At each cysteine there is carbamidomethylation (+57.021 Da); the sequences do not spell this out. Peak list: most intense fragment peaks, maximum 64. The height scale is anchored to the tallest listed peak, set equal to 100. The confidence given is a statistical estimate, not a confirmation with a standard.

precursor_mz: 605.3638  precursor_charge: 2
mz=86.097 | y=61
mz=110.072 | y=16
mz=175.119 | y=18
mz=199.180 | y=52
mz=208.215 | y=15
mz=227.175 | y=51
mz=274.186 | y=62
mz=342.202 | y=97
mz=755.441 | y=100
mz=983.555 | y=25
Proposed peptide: LLDLPLVGDVR (confidence 98%)
Formula: C55H96N14O16 | Calculated monoisotopic mass: 1208.7129 Da | Precursor mass error: +0.1 ppm | Matched intensity: 94%
Ions assigned: {"175.119": "y1", "274.186": "y2", "755.441": "y7", "983.555": "y9", "227.175": "b2", "342.202": "b3", "199.180": "a2", "86.097": "Imm-L/I"}

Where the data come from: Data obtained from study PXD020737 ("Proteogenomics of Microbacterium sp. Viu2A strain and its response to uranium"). The sample analysed here came from Microbacterium sp. Sample details: strain: Viu2A. Proteolysis was carried out with trypsin. Instrument | Q Exactive HF.